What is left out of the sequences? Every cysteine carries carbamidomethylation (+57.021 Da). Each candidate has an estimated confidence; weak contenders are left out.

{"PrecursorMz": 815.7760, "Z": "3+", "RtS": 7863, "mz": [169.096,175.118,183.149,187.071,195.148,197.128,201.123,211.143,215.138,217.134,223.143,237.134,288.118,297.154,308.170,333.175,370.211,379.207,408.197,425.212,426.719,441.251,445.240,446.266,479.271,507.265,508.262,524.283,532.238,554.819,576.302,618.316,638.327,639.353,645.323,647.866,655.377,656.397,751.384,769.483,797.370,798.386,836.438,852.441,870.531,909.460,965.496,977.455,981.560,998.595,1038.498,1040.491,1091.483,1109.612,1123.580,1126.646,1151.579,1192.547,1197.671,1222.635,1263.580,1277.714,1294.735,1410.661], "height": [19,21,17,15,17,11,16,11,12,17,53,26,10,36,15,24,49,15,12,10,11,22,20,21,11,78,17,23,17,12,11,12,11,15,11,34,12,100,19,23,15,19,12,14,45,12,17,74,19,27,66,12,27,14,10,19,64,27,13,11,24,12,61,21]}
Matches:
1) VHAAQPFTGELPAQQTLPILGEK (99%)
PTMs: none
Chemical formula: C111H177N29O33
Theoretical neutral mass: 2444.3064 Da
Error: -0.1 ppm
Share of listed intensity explained: 63%
Source protein: Acetyl-CoA carboxylase 2 (Acacb, E9Q4Z2)
Residues: 959-981
Protein's organism: Mus musculus
Residues the ladder does not order: V1-H2, P6-F7, P18-I19, G21-K23
Annotation: y3 (333.175); y4 (446.266); y6 (656.397); y7 (769.483); y8 (870.531); y9 (998.595); y10 (1126.646); y11 (1197.671); y12 (1294.735); y12^2+ (647.866); b2 (237.134); b3 (308.170); b4 (379.207); b5 (507.265); b7 (751.384); b8 (852.441); b8^2+ (426.719); b9 (909.460); b10 (1038.498); b11 (1151.579); b11^2+ (576.302); y9-17 (981.560); y10-17 (1109.612); y10-18^2+ (554.819); y12-17 (1277.714); y12-17^2+ (639.353); a5 (479.271); internal PA (169.096); internal LP-28 (183.149); internal GE (187.071); internal TL-18 (197.128); internal LP (211.143); internal TL (215.138); internal TGE (288.118); internal AQP (297.154); internal HAAQ (408.197); internal PAQQ (425.212); internal PFTGE (532.238); internal PFTGEL (645.323)

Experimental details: Sample from Mus musculus. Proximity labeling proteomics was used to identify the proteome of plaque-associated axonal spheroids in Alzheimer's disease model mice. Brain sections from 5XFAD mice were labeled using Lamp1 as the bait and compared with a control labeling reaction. Recorded for this sample: treatment: proximity labeling with Lamp1 bait. Digest: trypsin. Instrument: Q Exactive, HCD.